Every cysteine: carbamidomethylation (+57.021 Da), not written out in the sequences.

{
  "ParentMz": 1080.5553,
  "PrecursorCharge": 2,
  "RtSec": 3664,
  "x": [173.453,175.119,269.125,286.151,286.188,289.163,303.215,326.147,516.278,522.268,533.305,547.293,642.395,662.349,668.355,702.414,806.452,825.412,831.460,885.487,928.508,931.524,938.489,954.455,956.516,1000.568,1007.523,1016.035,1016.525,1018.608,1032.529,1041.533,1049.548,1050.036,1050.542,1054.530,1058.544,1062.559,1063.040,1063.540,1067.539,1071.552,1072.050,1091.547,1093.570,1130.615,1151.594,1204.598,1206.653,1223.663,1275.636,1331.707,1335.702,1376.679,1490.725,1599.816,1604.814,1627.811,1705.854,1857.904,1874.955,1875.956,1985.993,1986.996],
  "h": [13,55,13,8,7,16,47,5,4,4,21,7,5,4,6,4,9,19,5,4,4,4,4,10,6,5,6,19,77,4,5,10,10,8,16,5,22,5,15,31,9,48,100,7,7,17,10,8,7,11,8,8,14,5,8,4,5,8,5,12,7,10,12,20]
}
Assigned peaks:
y1 +R	175.119
y2 +K	303.215
y4 +TE	533.305
y5 +E	662.349
y6 +Y	825.412
y7 +E	954.455
y8 +I	1067.539
y9 +H	1204.598
y10 +A	1275.636
y11 +T	1376.679
y12 +N	1490.725
y16	1874.955
y17(2+) +R	1016.035
b2 +ER	286.151
b8	885.487
b9 +A	956.516
b10 +H	1093.570
b10(2+)	547.293
b11 +I	1206.653
b12 +E	1335.702
b12(2+)	668.355
b14 +YE	1627.811
b16 +TE	1857.904
b17 +K	1985.993
y2-NH3	286.188
y4-NH3	516.278
y17-NH3(2+)	1007.523
b2-NH3	269.125
b3-NH3	326.147
a14	1599.816
parent-H2O(2+)	1071.552
parent-NH3(2+)	1072.050
y16 isotope	1875.956
b17 isotope	1986.996
Proposed sequence: ERGITINTAHIEYETEKR [0.99]
Modifications: none
Chemical formula: C92H150N28O32
Theoretical neutral mass: 2159.0971 Da
Matched intensity: 61%
Bonds covered: 13 of 17
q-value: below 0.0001

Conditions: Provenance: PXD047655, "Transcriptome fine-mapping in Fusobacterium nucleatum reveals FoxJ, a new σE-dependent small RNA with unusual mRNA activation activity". In terms of species, the sample is from Fusobacterium nucleatum subsp. nucleatum ATCC 23726. Recorded for this sample: strain: ATCC 23726; material: cells; genome: NZ_CP028109.1. Cleaved with trypsin. The mass spectrometer used was Orbitrap Fusion, with HCD as the fragmentation method.